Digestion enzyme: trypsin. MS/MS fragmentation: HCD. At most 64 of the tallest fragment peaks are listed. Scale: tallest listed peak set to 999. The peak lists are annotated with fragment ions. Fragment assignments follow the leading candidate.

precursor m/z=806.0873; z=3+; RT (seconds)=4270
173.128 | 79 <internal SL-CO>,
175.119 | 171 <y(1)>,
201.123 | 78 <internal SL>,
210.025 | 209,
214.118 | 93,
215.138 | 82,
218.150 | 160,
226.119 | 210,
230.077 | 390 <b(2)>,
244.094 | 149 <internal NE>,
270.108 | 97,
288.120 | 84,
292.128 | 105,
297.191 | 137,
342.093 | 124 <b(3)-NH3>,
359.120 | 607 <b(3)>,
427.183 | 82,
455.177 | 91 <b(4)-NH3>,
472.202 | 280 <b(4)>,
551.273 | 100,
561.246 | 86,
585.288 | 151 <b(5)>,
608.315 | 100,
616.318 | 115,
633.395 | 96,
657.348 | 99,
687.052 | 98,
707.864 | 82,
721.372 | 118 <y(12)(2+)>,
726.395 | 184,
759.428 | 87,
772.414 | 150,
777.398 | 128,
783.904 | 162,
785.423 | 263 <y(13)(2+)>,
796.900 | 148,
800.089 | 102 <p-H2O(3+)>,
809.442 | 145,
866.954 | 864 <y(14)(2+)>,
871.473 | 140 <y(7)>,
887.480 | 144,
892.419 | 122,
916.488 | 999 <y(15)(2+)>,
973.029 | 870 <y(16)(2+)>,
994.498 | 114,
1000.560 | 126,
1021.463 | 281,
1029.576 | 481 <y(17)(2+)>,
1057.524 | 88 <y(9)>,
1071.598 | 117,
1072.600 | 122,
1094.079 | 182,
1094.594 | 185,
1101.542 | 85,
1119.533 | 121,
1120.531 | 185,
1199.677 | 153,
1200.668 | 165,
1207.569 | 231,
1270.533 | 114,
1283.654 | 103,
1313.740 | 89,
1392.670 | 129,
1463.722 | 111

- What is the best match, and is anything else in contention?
  DNELLVYKERVGEYSLYIGR
Est. probability: 99%

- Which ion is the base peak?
  Peak at m/z 916.488, assigned y(15)(2+): the last 15 residues (VYKERVGEYSLYIGR), charge 2+.

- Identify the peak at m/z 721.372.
  The m/z 721.372 peak is y(12)(2+), meaning the last 12 residues (ERVGEYSLYIGR), charge 2+.